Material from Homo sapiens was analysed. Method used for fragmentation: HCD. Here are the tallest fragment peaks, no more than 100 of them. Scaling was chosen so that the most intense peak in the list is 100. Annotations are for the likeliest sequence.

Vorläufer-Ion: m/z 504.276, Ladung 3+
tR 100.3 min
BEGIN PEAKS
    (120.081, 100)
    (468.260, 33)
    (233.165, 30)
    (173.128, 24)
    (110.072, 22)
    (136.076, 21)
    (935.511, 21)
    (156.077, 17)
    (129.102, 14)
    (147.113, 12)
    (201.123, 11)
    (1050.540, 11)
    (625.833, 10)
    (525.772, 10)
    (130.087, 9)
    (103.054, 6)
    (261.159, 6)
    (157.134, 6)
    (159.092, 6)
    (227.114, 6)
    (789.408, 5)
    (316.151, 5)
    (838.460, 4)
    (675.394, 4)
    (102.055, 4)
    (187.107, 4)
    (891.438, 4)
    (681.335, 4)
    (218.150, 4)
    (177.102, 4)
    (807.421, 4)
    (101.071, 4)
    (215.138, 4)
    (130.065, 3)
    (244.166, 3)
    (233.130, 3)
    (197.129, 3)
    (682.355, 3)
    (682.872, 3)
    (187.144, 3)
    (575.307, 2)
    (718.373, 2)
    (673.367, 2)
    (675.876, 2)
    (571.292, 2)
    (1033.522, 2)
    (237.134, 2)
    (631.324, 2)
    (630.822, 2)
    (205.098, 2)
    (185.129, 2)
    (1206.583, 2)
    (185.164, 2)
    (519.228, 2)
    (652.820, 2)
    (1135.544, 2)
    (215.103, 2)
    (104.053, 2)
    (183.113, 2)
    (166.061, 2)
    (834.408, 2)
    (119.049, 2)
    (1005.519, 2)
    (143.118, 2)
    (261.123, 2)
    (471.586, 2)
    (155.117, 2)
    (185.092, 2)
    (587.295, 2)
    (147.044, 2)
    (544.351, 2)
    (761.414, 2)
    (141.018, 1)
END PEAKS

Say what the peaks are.
y1 at 147.113 | y2 at 218.150 | y5 at 544.351 | y6 at 675.394 | y7 at 838.460 | y8 at 935.511 | y8++ at 468.260 | y9 at 1050.540 | y9++ at 525.772 | y10++ at 575.307 | y11++ at 625.833 | b2 at 261.159 | y1-H2O at 129.102 | y1-NH3 at 130.087 | y2-NH3 at 201.123 | a2 at 233.165 | VD-CO internal at 187.107 | LT-CO internal at 187.144 | LT-H2O internal at 197.129 | VD internal at 215.103 | LT internal at 215.138 | PY-CO internal at 233.130 | PY internal at 261.123 | TVD internal at 316.151 | PYMRVA internal at 718.373 | imm(M) at 104.053 | imm(F) at 120.081 | imm(Y) at 136.076

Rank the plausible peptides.
FLTVDPYMRVAAK
Probability correct: 0.99
Competing matches: none close

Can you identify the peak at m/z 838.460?
The peak at m/z 838.460 belongs to y7, i.e. the last 7 residues (YMRVAAK), charge 1+.

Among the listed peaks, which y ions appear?
y1, y2, y5, y6, y7, y8, y9, y10 and y11.

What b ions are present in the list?
b2.

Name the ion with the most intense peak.
For m/z 120.081, the assignment is imm(F): the immonium ion of phenylalanine.